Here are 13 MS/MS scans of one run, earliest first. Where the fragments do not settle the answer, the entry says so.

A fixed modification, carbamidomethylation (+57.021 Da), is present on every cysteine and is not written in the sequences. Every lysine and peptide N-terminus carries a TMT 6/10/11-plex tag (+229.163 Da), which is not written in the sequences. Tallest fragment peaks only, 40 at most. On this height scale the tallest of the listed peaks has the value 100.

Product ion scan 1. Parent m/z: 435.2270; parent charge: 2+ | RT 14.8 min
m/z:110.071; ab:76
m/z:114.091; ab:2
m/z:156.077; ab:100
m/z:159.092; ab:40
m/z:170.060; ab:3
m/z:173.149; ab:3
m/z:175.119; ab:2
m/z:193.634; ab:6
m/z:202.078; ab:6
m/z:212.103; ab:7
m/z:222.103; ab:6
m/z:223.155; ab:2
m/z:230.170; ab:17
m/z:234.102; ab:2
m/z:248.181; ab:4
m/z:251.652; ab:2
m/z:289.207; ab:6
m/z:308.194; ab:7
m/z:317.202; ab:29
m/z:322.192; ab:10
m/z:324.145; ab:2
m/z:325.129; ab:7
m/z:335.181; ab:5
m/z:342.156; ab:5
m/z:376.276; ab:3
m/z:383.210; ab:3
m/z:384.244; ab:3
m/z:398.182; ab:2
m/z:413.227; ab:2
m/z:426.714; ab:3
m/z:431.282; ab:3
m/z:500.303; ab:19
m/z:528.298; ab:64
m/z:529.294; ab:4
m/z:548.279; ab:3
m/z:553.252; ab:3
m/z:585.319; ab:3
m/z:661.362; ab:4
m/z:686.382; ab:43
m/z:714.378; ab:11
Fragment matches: no ion series assigned
Assignment: no reliable match

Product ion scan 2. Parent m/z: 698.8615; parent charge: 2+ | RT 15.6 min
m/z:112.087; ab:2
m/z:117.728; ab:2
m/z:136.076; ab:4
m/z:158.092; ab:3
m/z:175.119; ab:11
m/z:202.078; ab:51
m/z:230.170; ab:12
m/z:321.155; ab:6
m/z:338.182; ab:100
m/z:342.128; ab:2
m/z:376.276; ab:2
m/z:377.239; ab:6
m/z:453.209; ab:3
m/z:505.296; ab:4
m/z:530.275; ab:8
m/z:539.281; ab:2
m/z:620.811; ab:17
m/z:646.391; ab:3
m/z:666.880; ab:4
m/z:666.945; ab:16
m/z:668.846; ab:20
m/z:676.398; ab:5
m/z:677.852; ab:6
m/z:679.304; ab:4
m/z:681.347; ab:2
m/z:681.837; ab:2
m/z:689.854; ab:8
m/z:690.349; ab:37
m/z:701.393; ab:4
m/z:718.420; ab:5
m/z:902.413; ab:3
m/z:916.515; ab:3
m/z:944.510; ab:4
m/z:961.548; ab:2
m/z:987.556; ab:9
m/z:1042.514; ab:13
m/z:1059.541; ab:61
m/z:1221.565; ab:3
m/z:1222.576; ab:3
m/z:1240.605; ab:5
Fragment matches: R-NH3 immonium 112.09; Y immonium 136.08; y1-NH3 158.09; y1 175.12; cleaved tag 230.17; y2-NH3 321.16; y2 338.18; int PED 342.13; b1 377.24; y3 453.21; b2 505.30; b7²⁺ 530.28; y5 679.30; p-H2O²⁺ 689.85; p-NH3²⁺ 690.35; b4-NH3 701.39; b4 718.42; a6 916.52; b6 944.51; b7-NH3 1042.51; b7 1059.54
Assignment: FQGRPEDYR 0.90
Precursor mass error: -1.0 ppm | Intensity explained: 65%

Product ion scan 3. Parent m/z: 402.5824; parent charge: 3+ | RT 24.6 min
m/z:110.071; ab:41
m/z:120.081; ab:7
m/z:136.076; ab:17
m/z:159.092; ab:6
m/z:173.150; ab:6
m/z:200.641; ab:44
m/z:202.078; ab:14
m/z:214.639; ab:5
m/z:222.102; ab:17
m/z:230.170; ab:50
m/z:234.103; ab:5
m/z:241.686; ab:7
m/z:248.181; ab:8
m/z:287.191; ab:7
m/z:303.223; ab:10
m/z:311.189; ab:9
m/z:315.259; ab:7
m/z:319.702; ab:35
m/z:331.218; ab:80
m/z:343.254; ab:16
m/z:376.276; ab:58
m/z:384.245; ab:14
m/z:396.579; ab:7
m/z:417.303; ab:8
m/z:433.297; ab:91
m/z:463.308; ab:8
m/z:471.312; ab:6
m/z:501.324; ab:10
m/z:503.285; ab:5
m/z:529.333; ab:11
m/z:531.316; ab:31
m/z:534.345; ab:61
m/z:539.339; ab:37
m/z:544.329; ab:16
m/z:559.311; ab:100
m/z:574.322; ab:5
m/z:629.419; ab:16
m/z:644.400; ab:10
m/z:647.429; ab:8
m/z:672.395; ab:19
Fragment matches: cleaved tag 230.17; a1 303.22; b1 331.22; y1 376.28; p-H2O³⁺ 396.58; y2 433.30; a3 531.32; y3 534.35; b3 559.31; y4-H2O 629.42; a4 644.40; y4 647.43; b4 672.40
Assignment: TPMLTGK 0.90
Precursor mass error: -0.1 ppm | Intensity explained: 59%

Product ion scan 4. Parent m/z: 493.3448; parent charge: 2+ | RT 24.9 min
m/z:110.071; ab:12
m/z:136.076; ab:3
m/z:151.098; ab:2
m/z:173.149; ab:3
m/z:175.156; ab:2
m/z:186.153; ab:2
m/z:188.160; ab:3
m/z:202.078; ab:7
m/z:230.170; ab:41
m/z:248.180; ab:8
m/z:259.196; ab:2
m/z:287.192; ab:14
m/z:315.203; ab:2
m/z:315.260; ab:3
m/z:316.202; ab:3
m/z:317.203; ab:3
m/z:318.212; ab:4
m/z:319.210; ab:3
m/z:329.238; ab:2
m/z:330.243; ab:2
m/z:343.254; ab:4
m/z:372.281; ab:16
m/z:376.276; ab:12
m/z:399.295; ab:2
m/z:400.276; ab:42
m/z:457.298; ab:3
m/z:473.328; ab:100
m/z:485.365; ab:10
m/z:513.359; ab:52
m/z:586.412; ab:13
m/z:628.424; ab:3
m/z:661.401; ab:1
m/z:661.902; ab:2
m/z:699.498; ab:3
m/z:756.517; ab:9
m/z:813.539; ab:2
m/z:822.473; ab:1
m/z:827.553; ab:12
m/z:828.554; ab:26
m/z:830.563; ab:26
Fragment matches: no ion series assigned
Assignment: not identified

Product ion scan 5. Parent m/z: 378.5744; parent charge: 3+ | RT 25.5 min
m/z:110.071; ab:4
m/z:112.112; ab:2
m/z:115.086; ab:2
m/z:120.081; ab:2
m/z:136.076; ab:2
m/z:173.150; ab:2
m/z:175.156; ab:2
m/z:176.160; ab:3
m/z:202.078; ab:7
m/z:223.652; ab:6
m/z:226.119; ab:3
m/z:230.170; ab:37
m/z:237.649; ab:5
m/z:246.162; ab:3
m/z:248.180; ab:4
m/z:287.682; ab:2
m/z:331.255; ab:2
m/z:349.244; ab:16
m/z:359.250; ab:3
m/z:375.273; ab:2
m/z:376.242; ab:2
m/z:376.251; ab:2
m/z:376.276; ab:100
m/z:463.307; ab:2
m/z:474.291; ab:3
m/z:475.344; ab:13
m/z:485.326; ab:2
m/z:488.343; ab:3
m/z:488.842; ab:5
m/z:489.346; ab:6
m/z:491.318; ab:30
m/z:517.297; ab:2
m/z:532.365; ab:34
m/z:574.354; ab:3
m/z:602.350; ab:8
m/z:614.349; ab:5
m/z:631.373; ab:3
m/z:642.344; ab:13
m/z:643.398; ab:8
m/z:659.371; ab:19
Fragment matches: no ion series assigned
Assignment: no reliable match

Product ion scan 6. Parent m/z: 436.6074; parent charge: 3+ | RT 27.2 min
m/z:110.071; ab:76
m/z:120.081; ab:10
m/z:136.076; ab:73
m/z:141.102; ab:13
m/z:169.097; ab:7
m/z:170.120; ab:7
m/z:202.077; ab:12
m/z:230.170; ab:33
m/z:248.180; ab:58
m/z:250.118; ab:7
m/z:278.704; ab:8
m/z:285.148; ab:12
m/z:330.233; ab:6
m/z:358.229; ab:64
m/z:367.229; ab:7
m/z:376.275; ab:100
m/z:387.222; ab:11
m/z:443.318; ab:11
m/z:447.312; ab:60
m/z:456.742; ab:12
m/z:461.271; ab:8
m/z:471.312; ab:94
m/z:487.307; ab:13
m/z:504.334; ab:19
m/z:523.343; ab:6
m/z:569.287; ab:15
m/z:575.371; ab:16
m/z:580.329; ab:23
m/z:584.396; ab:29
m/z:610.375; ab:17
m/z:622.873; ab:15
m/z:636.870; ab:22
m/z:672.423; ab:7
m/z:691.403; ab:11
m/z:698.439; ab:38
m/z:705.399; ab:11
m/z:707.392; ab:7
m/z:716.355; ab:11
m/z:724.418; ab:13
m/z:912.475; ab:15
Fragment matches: Y immonium 136.08; cleaved tag 230.17; a1 330.23; b1 358.23; y1 376.28; a2 443.32; y2 447.31; b2 471.31; b3 584.40; y3 610.38; b4 698.44; y4-NH3 707.39; y4 724.42
Assignment: QLINYAK 0.95
Precursor mass error: -0.8 ppm | Intensity explained: 56%

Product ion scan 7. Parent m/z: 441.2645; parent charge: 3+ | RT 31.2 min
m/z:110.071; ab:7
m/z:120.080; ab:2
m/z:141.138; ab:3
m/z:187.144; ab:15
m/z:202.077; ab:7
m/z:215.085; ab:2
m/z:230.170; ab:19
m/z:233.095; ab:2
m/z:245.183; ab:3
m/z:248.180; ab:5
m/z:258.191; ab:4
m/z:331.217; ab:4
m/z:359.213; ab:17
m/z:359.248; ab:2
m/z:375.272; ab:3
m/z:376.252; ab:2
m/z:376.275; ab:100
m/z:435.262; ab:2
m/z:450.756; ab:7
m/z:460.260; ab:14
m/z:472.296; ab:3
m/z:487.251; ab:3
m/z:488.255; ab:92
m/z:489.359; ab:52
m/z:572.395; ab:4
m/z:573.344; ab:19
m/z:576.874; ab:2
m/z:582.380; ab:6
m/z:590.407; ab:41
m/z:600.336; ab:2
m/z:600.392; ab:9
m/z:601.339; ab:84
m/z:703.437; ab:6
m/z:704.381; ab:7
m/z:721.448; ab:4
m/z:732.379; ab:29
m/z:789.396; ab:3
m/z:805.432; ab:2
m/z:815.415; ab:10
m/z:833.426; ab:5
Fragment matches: int MT-H2O 215.09; cleaved tag 230.17; int MT 233.10; y2²⁺ 245.18; a1 331.22; b1 359.21; y1-NH3 359.25; y1 376.28; p-H2O³⁺ 435.26; a2 460.26; b2 488.26; y2 489.36; y3-H2O 572.40; a3 573.34; y3 590.41; b3 601.34; y4-H2O 703.44; a4 704.38; y4 721.45; b4 732.38; a5 805.43; b5-H2O 815.42; b5 833.43
Assignment: EELMTLK 0.95
Precursor mass error: -0.9 ppm | Intensity explained: 86%

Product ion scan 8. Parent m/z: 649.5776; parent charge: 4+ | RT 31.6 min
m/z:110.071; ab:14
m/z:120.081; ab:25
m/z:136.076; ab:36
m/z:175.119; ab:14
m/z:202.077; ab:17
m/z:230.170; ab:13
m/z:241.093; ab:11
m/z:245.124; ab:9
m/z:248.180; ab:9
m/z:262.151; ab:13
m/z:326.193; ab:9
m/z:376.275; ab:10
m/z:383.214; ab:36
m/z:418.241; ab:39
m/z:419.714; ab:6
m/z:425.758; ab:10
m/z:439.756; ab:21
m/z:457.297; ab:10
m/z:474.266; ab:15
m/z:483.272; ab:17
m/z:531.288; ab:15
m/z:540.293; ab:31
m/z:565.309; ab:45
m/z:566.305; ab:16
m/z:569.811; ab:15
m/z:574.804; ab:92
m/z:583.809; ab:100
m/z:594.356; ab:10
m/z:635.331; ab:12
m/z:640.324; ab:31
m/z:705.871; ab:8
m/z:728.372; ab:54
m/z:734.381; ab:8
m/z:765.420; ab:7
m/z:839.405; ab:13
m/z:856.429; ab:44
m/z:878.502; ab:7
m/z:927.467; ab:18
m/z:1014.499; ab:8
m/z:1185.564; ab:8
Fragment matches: H immonium 110.07; F immonium 120.08; Y immonium 136.08; y1 175.12; cleaved tag 230.17; b4²⁺ 326.19; b5²⁺ 383.21; b6²⁺ 439.76; b2 457.30; b7-H2O²⁺ 474.27; b7²⁺ 483.27; b8-H2O²⁺ 531.29; b8²⁺ 540.29; b9-H2O²⁺ 574.80; b9²⁺ 583.81; b3 594.36; b5 765.42; b6 878.50
Assignment: INHGNLSNSM(+15.99)IGNSAQYFGVAR 0.90
Precursor mass error: -1.9 ppm | Intensity explained: 54%

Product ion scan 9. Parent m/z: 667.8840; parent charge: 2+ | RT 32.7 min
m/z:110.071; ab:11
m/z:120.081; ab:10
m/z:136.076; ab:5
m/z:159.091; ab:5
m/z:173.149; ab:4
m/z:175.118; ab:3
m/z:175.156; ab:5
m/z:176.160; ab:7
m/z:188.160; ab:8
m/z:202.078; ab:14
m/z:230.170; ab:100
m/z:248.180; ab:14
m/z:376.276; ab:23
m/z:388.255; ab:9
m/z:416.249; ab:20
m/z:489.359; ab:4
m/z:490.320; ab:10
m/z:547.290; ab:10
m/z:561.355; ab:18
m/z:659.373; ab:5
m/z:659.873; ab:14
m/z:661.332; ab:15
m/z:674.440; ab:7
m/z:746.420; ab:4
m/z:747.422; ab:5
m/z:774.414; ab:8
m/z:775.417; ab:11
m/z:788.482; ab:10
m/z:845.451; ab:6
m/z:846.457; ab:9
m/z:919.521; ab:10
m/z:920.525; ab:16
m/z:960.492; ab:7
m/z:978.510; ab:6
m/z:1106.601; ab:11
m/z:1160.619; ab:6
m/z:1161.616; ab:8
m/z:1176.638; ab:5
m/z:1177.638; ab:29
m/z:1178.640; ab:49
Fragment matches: W immonium 159.09; cleaved tag 230.17; y1 376.28; a1 388.26; b1 416.25; y2 490.32; b2 547.29; y3 561.36; p-NH3²⁺ 659.37; b3 661.33; y4 674.44; a4 746.42; b4 774.41; y5 788.48; b5 845.45; y6 919.52
Assignment: WMNIANK 0.95
Precursor mass error: -3.6 ppm | Intensity explained: 50%

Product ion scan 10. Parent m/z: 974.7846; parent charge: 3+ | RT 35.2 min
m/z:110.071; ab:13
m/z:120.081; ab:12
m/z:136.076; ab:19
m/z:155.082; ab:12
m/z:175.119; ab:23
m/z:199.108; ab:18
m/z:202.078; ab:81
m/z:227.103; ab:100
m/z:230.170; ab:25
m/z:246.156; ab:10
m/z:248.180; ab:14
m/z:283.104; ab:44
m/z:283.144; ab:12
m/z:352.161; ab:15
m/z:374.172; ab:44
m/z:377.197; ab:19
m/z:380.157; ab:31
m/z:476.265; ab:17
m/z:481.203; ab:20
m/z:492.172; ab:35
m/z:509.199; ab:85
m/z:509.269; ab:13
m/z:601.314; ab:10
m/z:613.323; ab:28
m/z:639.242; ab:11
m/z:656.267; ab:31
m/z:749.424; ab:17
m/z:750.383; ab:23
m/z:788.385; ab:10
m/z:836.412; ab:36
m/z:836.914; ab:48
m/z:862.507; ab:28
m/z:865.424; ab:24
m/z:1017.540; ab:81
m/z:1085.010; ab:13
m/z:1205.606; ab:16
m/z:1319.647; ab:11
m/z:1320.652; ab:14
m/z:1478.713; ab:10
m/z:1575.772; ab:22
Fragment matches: no ion series assigned
Assignment: no peptide assigned

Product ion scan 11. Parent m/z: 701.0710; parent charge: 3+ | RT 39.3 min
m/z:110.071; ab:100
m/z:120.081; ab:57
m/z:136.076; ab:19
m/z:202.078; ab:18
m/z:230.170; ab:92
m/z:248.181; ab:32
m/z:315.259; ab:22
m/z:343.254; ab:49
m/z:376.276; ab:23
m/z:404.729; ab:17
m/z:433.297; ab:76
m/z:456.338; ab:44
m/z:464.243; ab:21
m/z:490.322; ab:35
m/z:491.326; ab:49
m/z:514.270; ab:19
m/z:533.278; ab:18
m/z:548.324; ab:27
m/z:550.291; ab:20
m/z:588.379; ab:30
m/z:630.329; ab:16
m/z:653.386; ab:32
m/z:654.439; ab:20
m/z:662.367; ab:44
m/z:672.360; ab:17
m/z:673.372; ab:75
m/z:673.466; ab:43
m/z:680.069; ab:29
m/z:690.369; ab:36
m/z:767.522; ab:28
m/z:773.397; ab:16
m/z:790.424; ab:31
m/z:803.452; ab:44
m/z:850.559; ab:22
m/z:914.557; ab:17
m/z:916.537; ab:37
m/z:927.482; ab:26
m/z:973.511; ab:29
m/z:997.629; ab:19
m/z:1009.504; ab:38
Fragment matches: H immonium 110.07; F immonium 120.08; cleaved tag 230.17; a1 315.26; b1 343.25; y1 376.28; y2 433.30; b2 456.34; y6²⁺ 464.24; b4 654.44; b5 767.52; y5-NH3 773.40; y5 790.42; b6-CH4SO 850.56; b6 914.56; y6 927.48; b7-CH4SO 997.63
Assignment: IIPTLM(+15.99)FIHENNGK 0.85
Precursor mass error: +5.0 ppm | Intensity explained: 48%

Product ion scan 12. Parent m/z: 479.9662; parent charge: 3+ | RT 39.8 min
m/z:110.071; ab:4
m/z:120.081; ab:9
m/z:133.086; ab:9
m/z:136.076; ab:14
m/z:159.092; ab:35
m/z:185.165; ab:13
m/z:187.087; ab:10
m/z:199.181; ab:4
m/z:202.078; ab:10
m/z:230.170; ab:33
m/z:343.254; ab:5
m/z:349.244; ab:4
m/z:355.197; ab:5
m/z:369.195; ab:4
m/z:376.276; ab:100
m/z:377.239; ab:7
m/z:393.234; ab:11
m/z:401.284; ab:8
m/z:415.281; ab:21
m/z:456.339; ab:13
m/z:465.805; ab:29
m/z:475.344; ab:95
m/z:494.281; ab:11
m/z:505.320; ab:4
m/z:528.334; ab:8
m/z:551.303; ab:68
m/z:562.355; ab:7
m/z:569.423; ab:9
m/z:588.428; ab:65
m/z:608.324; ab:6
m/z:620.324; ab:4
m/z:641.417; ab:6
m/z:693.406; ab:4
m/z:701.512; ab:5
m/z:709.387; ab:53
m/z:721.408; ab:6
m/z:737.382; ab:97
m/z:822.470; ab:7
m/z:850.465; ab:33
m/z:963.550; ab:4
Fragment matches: Y immonium 136.08; W immonium 159.09; cleaved tag 230.17; y1 376.28; b1 393.23; y2 475.34; b2 494.28; b3 551.30; y3 588.43; y4 701.51; a4 709.39; b4 737.38; a5 822.47; b5 850.47; b6 963.55
Assignment: YTGWILVK 0.98
Precursor mass error: -2.0 ppm | Intensity explained: 75%

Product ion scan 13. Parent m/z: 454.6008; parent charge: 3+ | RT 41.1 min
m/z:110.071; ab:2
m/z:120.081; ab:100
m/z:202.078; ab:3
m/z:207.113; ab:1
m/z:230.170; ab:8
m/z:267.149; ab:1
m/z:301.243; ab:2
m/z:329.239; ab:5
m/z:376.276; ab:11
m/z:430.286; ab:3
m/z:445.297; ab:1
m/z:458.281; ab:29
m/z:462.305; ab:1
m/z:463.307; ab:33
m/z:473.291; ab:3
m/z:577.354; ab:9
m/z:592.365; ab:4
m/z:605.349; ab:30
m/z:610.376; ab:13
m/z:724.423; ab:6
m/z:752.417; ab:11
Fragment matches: F immonium 120.08; cleaved tag 230.17; y1 376.28; a2 430.29; b2 458.28; a3 577.35; y3-H2O 592.37; b3 605.35; y3 610.38; a4 724.42; b4 752.42
Assignment: LDFFSFK 0.45 / LDFFFSK 0.20
These differ by one swap of neighbours.

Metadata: Organism of origin: Chryseobacterium sp. P567. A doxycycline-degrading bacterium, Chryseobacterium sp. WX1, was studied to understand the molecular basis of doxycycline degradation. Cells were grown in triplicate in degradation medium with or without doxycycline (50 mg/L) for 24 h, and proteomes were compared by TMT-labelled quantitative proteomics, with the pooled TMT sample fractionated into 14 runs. Cells lysed in 8 M urea/1% SDS with sonication, BCA quantified, reduced, alkylated, digested; peptides TMT-labelled, pooled, fractionated by high-pH C18 UPLC; fractions analysed on Orbitrap Exploris 480. The protein sample was treated with trypsin for digestion. Instrument = Orbitrap Exploris 480; fragmentation = HCD.